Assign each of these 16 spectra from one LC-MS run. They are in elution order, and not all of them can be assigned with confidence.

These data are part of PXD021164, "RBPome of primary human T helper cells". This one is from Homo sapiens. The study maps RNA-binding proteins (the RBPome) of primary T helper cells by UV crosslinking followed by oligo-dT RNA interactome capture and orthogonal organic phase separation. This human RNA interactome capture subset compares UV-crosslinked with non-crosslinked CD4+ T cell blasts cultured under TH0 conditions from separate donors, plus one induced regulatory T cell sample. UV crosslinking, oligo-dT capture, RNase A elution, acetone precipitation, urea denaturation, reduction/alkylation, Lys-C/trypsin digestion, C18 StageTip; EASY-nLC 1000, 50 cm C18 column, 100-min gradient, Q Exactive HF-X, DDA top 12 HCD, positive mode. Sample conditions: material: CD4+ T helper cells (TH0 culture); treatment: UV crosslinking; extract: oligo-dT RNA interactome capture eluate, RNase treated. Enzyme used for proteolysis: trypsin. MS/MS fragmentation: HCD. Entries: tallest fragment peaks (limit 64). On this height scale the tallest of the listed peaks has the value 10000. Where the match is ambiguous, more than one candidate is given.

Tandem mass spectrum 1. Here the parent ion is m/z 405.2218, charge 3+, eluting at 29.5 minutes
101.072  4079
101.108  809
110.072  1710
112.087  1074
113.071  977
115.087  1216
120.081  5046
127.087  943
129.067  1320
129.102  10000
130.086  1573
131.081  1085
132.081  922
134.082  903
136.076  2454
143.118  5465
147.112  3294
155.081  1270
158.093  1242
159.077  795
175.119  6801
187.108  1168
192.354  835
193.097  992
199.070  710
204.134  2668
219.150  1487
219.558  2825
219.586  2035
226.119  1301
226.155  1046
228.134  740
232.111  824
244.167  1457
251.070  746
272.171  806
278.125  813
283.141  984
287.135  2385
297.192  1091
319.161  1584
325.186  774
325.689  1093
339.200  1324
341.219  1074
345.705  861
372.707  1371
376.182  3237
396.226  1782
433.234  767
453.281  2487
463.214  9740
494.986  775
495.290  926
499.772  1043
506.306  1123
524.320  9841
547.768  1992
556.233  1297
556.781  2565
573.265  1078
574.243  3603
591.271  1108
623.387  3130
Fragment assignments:
ion	m/z
immonium Q	101.072
a1	101.108
y1-H2O	129.102
y1-NH3	130.086
y1	147.112
y4²⁺	232.111
y5-H2O²⁺	287.135
y2	319.161
internal-GPGL	325.186
internal-PGLA	339.200
internal-GLAV	341.219
y3	376.182
b5	453.281
y4	463.214
b6-H2O	506.306
b6	524.320
y5-H2O	573.265
y5-NH3	574.243
y5	591.271
b7	623.387
Matches:
1) KGPGLAVQSGD[Carbamidomethyl]K: 70%
2) something else: 30%

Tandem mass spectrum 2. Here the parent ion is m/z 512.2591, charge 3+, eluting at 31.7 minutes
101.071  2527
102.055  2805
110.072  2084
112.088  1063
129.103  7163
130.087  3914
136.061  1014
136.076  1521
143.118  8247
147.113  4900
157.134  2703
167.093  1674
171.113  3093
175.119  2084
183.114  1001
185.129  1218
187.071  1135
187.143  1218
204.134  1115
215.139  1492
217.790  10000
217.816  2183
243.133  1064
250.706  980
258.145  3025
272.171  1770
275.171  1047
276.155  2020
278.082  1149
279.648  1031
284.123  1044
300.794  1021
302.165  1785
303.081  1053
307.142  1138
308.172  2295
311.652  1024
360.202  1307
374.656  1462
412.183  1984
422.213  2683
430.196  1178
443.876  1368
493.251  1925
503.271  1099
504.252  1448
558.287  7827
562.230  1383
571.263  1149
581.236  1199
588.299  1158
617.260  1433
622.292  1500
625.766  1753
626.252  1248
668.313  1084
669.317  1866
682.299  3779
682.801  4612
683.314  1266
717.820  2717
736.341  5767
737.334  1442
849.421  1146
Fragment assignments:
ion	m/z
immonium Q	101.071
immonium E	102.055
immonium H	110.072
y1-H2O	129.103
y1-NH3	130.087
a1	143.118
y1	147.113
b1	171.113
y2-NH3	258.145
y2	275.171
y5²⁺	279.648
internal-PGE	284.123
b2	308.172
b5²⁺	311.652
internal-QPGE	412.183
b3	422.213
b4	493.251
y5	558.287
b5	622.292
y6-NH3	669.317
b6	736.341
b7	849.421
Matches:
1) [Carbamidomethyl]-IHNAENIQPGEQK: 70%
2) IH[Carbamidomethyl]NAENIQPGEQK: 20%
The fragments leave the site open.

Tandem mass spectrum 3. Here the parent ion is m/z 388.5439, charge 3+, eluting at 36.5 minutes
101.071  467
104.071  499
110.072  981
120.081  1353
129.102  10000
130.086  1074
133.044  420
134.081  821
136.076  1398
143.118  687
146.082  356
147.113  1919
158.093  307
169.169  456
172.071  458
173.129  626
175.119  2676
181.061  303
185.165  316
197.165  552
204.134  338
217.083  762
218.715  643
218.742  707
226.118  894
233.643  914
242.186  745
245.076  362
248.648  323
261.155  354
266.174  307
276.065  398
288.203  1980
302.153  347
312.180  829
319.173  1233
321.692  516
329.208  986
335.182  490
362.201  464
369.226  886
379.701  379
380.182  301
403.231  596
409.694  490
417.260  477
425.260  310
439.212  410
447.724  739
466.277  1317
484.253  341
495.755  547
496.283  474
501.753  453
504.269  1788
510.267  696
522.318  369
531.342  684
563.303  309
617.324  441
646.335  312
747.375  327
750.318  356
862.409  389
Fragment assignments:
ion	m/z
immonium Q	101.071
immonium Y	136.076
y1-NH3	158.093
y1	175.119
y2	288.203
y4²⁺	302.153
y6-NH3²⁺	439.212
y6²⁺	447.724
y7-NH3²⁺	495.755
y7²⁺	504.269
b5	747.375
Matches:
1) RLYQE[Carbamidomethyl]EIR: 50%
2) [Carbamidomethyl]-RLYQEEIR: 15%
3) RLYQEE[Carbamidomethyl]IR: 5%
4) something else: 30%
The fragments leave the site open.

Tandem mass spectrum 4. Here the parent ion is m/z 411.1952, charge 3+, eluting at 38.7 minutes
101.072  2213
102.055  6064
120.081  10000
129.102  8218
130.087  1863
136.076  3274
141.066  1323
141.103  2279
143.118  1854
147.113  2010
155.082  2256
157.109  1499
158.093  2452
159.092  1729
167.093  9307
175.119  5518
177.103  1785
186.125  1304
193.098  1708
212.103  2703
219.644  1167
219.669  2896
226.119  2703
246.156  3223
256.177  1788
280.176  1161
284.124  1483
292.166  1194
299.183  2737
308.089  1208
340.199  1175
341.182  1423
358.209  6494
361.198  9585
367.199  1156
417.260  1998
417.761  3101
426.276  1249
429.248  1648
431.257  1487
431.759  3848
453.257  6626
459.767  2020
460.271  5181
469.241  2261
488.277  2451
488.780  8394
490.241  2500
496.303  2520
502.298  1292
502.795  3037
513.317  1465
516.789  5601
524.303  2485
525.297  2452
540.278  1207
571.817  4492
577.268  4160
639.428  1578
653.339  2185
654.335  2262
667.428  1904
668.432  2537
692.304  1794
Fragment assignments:
ion	m/z
immonium E	102.055
y1-H2O	157.109
y1-NH3	158.093
immonium W	159.092
y1	175.119
b2	186.125
b4-H2O²⁺	226.119
y2	361.198
b4	469.241
y3	490.241
b5	540.278
y4	577.268
y5	692.304
Matches:
1) KGPE[Carbamidomethyl]ADSEWR: 35%
2) [Carbamidomethyl]-KGPEADSEWR: 25%
3) something else: 40%
The fragments leave the site open.

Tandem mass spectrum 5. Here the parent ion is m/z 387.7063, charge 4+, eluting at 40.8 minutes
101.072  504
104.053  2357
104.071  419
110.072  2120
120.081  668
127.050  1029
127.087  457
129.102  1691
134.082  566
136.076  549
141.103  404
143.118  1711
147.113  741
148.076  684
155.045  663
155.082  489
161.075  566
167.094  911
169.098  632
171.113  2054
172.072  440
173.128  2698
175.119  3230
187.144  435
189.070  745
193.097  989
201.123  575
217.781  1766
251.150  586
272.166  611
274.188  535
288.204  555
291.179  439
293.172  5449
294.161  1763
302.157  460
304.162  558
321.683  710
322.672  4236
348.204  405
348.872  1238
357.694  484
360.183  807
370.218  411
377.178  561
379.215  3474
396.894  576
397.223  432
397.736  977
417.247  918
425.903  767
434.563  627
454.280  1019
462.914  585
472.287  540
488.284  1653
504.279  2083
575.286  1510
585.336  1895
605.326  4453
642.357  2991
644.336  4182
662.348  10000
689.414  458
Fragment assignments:
ion	m/z
immonium H	110.072
b2-NH3	155.045
b2	172.072
y1	175.119
y2	274.188
y4²⁺	291.179
y5²⁺	348.204
y8³⁺	348.872
y10³⁺	396.894
y6²⁺	397.736
y11³⁺	425.903
y7²⁺	454.280
Matches:
1) GNTSGSHIVNH[Carbamidomethyl]LVR: 40%
2) something else: 60%

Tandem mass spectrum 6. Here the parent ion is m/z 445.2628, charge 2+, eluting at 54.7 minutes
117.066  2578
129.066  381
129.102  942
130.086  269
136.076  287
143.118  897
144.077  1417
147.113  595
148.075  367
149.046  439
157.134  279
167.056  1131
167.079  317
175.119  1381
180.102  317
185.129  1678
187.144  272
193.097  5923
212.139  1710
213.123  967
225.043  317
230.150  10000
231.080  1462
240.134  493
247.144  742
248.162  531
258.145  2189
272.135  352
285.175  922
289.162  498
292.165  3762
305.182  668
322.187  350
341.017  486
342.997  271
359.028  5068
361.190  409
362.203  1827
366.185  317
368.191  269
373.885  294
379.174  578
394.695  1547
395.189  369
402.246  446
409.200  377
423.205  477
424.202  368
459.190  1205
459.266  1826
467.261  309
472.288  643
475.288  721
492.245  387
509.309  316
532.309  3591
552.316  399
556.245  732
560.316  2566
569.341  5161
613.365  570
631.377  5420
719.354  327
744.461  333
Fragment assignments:
ion	m/z
y1-H2O	129.102
y1-NH3	130.086
y1	147.113
a2	230.150
b2-H2O	240.134
b2	258.145
b4-H2O	467.261
y4	532.309
b5	613.365
y5	631.377
Matches:
1) KEVQKEK as its M+1 isotope: 55%
2) something else: 45%

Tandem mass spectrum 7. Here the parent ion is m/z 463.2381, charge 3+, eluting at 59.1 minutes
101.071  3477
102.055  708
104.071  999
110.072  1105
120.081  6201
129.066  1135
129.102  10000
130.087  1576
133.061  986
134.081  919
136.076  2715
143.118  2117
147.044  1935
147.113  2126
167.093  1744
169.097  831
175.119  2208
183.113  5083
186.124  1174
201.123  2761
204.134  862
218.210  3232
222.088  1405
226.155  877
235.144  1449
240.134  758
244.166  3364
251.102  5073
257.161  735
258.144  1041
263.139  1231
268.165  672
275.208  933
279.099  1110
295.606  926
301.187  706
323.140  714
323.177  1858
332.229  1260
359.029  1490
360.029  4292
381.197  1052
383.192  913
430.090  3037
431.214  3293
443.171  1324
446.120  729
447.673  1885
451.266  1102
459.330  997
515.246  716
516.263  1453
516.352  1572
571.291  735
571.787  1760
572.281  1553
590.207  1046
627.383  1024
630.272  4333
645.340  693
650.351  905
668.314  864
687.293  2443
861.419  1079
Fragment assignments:
ion	m/z
immonium Q	101.071
a1	102.055
immonium H	110.072
immonium Y	136.076
y1	175.119
a2	201.123
y4²⁺	323.177
y6²⁺	431.214
y3	451.266
y8²⁺	516.263
y9-H2O²⁺	571.291
y9-NH3²⁺	571.787
y4	645.340
y6	861.419
Matches:
1) EVQGISEH[Carbamidomethyl]YLR: 60%
2) something else: 40%

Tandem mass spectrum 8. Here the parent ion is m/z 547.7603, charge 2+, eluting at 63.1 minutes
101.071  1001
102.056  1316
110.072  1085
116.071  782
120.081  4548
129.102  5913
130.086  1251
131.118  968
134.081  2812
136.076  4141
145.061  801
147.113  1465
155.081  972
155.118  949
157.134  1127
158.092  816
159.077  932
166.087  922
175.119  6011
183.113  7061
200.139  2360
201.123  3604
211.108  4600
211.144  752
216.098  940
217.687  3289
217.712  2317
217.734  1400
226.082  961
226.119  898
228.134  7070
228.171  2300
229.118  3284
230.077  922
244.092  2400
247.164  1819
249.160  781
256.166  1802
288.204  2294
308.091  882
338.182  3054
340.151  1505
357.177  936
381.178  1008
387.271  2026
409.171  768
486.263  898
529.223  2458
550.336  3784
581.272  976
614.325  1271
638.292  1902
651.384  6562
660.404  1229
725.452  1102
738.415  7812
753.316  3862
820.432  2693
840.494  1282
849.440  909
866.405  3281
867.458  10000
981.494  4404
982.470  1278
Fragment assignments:
ion	m/z
immonium Q	101.071
immonium Y	136.076
y1-NH3	158.092
y1	175.119
a2	201.123
b2-H2O	211.108
b2	229.118
y2	338.182
internal-LDQ	357.177
internal-LDQD[Carbamidomethyl]	529.223
y4	638.292
y5	753.316
y6	866.405
Matches:
1) LDLDQD[Carbamidomethyl]YR: 50%
2) LDLD[Carbamidomethyl]QDYR: 20%
3) something else: 30%
The fragments leave the site open.

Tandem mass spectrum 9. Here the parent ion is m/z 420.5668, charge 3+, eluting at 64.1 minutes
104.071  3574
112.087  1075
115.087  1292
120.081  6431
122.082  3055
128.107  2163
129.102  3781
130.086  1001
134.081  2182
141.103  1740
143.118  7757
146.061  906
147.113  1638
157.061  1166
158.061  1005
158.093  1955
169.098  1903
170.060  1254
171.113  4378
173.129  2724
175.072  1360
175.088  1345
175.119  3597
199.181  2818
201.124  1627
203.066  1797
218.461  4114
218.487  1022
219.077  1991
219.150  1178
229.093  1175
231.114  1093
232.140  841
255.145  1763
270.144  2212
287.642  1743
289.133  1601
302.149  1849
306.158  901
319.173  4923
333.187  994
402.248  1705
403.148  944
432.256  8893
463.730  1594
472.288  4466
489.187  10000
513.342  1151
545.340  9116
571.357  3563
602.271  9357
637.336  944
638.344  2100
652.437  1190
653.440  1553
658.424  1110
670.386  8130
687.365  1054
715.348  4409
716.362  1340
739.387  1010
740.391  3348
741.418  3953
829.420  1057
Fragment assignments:
ion	m/z
immonium R-NH3	112.087
y1-NH3	158.093
y1	175.119
y2	232.140
y3-NH3	302.149
y3	319.173
y4	432.256
b3	489.187
y5	545.340
b4	602.271
y6	658.424
a5	687.365
b5	715.348
Matches:
1) [Carbamidomethyl]-RC[Carbamidomethyl]DIIIISGR: 55%
2) RC[Carbamidomethyl]D[Carbamidomethyl]IIIISGR: 20%
3) something else: 25%
The fragments leave the site open.

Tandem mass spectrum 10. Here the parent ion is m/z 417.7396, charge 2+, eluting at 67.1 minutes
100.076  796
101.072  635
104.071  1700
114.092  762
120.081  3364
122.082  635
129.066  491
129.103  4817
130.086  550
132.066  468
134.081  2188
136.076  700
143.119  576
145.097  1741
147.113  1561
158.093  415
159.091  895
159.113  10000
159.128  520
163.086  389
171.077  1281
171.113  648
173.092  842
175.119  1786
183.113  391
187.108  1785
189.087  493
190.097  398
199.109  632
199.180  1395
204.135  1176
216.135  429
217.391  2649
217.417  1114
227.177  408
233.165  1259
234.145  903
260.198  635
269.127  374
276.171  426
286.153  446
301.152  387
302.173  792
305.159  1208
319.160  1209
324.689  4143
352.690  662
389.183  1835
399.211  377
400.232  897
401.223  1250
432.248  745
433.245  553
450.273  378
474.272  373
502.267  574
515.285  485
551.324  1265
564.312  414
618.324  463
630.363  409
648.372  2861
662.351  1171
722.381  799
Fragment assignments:
ion	m/z
y1-H2O	129.103
y1-NH3	130.086
y1	147.113
immonium W	159.091
a2	159.113
b2	187.108
y2	260.198
y5²⁺	324.689
internal-PTW[Trp->Kynurenin]	389.183
y3-NH3	433.245
y3	450.273
internal-PTW[Trp->Kynurenin]L	502.267
y4	551.324
y5-H2O	630.363
y5	648.372
Matches:
1) SVPTW[Trp->Kynurenin]LK: 90%

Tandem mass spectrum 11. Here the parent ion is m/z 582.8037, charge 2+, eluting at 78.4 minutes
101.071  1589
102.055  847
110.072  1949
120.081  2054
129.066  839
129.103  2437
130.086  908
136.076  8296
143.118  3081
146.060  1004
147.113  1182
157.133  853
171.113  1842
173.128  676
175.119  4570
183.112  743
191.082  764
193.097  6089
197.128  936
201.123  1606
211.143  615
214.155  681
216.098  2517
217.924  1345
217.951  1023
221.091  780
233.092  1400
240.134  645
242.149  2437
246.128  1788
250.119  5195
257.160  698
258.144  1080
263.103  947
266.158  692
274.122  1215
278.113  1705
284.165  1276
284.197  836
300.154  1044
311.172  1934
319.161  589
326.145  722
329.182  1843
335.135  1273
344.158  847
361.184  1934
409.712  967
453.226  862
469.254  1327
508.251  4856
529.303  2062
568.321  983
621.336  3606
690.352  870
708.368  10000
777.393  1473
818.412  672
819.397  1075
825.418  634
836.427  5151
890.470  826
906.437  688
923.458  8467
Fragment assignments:
ion	m/z
a2	101.071
immonium F	120.081
b2	129.066
internal-GL-CO	143.118
internal-GL	171.113
internal-LS-CO	173.128
y1	175.119
internal-LS-H2O	183.112
internal-LS	201.123
a3	214.155
internal-SQ	216.098
internal-GLS-H2O	240.134
b3	242.149
internal-GLS	258.144
b4-H2O	311.172
b4	329.182
y2-NH3	344.158
y2	361.184
y6-H2O²⁺	409.712
y7-H2O²⁺	453.226
y3	508.251
y4	621.336
y5-H2O	690.352
y5	708.368
y6-H2O	818.412
y6-NH3	819.397
y6	836.427
y7-NH3	906.437
y7	923.458
Matches:
1) AGLSQSLFE[Carbamidomethyl]R: 90%

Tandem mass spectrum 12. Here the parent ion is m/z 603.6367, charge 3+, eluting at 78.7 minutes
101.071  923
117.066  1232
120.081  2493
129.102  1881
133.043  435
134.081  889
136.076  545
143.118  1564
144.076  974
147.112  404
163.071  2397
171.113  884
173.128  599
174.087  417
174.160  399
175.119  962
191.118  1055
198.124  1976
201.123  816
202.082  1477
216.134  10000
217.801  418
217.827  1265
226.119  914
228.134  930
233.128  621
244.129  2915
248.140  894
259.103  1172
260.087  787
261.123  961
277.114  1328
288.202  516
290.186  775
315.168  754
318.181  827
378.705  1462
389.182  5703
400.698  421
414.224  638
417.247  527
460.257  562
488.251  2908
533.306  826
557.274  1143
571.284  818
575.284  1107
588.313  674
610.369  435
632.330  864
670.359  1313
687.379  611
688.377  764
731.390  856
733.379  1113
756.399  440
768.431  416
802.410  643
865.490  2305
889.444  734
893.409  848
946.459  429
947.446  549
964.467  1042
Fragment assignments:
ion	m/z
immonium Q	101.071
immonium F	120.081
immonium C(cam)	133.043
a1	143.118
b1	171.113
y1	175.119
y2	288.202
a2	290.186
b2	318.181
b3	417.247
b5-NH3	571.284
b5	588.313
y5	632.330
b6-NH3	670.359
b6	687.379
y6	733.379
b7-H2O	756.399
y7	893.409
Matches:
1) [Carbamidomethyl]-IFVGNVSAAC[Carbamidomethyl]TSQELR: 85%
2) something else: 15%

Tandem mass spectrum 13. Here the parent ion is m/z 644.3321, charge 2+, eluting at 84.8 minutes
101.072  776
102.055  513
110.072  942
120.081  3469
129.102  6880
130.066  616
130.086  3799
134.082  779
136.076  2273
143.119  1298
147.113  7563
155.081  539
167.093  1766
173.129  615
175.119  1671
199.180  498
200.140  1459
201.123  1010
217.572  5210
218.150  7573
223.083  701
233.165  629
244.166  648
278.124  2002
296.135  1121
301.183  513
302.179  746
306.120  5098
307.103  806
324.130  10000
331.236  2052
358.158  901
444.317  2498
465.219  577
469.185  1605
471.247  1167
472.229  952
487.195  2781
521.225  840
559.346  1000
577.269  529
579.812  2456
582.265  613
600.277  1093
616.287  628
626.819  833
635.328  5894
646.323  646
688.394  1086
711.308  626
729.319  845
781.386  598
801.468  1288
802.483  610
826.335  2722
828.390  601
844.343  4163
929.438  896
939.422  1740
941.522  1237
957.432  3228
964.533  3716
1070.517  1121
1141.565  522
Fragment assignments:
ion	m/z
a1	102.055
immonium H	110.072
y1-H2O	129.102
y1-NH3	130.086
immonium Y	136.076
y1	147.113
y2-H2O	200.140
y2-NH3	201.123
y2	218.150
a2	296.135
b2-H2O	306.120
b2	324.130
y3	331.236
y4	444.317
b3-H2O	469.185
internal-LEDI	471.247
b3	487.195
internal-YLED	521.225
y5	559.346
y9²⁺	579.812
b4-H2O	582.265
b4	600.277
p-H2O²⁺	635.328
y6	688.394
b5-H2O	711.308
b5	729.319
y7	801.468
b6-H2O	826.335
b6	844.343
a7	929.438
b7-H2O	939.422
b7	957.432
y8	964.533
b8	1070.517
b9	1141.565
Matches:
1) EH[Carbamidomethyl]YLEDILAK: 70%
2) something else: 30%

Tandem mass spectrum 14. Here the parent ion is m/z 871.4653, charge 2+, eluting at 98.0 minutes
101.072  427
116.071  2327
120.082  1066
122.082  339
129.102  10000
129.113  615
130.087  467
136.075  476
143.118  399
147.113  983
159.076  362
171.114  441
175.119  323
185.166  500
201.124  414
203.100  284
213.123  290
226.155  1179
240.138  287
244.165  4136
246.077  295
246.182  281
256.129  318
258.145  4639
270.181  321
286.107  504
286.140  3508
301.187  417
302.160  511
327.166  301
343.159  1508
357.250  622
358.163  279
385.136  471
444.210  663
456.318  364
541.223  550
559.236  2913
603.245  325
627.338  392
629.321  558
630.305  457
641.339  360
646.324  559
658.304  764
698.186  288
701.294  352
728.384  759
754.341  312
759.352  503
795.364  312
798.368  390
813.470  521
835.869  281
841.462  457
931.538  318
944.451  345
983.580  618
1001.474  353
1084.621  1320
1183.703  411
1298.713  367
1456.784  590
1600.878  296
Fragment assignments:
ion	m/z
a1	129.102
y1-NH3	130.087
internal-GI-CO	143.118
y1	147.113
internal-GT	159.076
internal-GI	171.114
internal-VT	201.124
y2-H2O	226.155
y2	244.165
a2	258.145
b2	286.140
b3	343.159
y3	357.250
internal-EEV	358.163
b4	444.210
y4	456.318
b5-H2O	541.223
b5	559.236
a6	630.305
b6	658.304
b7	759.352
b8-H2O	798.368
y7	813.470
y9	983.580
y10	1084.621
y11	1183.703
y12	1298.713
y14	1456.784
Matches:
1) [Carbamidomethyl]-VEGTDVTGIEEVVIPK: 65%
2) VE[Carbamidomethyl]GTDVTGIEEVVIPK: 5%
3) something else: 30%
The fragments leave the site open.

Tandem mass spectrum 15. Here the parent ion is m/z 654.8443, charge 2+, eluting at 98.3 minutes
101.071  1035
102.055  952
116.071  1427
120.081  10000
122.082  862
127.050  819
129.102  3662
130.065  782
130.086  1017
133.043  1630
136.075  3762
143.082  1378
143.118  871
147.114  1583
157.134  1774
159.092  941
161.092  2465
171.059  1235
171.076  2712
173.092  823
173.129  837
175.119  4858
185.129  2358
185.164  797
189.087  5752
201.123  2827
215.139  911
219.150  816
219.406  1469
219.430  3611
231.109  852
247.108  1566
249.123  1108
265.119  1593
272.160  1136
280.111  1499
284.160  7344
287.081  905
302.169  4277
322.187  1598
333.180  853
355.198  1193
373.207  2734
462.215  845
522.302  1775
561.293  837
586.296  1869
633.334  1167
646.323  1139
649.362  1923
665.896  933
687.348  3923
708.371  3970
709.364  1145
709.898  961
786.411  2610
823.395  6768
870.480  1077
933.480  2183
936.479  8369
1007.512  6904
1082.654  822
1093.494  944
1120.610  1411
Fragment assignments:
ion	m/z
immonium F	120.081
internal-LA-CO	157.134
a2	161.092
b2-H2O	171.076
internal-SL-CO	173.129
y1	175.119
internal-LA	185.129
b2	189.087
internal-SL	201.123
internal-SLA	272.160
b3-H2O	284.160
b3	302.169
y2	322.187
b4-H2O	355.198
b4	373.207
y4	522.302
p-NH3²⁺	646.323
y5	708.371
y6	823.395
y7	936.479
y8	1007.512
y9	1120.610
Matches:
1) TSLALDE[Carbamidomethyl]SLFR: 70%
2) TSLALD[Carbamidomethyl]ESLFR: 5%
3) something else: 25%
The fragments leave the site open.

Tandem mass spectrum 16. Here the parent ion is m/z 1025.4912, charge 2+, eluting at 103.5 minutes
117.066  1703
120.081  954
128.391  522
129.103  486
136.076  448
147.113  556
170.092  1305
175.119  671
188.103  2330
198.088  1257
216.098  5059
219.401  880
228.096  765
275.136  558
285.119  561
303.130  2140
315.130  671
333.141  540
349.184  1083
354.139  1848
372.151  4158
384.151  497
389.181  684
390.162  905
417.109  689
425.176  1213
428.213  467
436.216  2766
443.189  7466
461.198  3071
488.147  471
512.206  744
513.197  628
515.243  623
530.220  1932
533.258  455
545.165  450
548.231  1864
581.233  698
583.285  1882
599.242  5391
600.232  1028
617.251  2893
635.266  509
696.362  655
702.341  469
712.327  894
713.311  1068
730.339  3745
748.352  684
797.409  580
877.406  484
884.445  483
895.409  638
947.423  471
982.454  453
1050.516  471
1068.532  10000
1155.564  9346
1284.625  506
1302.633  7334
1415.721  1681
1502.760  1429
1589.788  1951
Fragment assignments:
ion	m/z
a1	117.066
immonium F	120.081
y1	175.119
a2	188.103
b2-H2O	198.088
b2	216.098
a3	275.136
b3-H2O	285.119
b3	303.130
internal-SSAS	333.141
y3	349.184
b4-H2O	372.151
b4	390.162
y4	436.216
b5-H2O	443.189
b5	461.198
b6-H2O	530.220
b6	548.231
y5	583.285
b7-H2O	617.251
b7	635.266
y6	696.362
b8-H2O	730.339
b8	748.352
y7	797.409
b9-H2O	877.406
y8	884.445
b9	895.409
b10	982.454
y10-H2O	1050.516
y10	1068.532
y11	1155.564
y12-H2O	1284.625
y12	1302.633
y13	1415.721
y14	1502.760
y15	1589.788
Matches:
1) [Carbamidomethyl]-SASSASSLFSPSSTLFSSSR: 70%
2) something else: 30%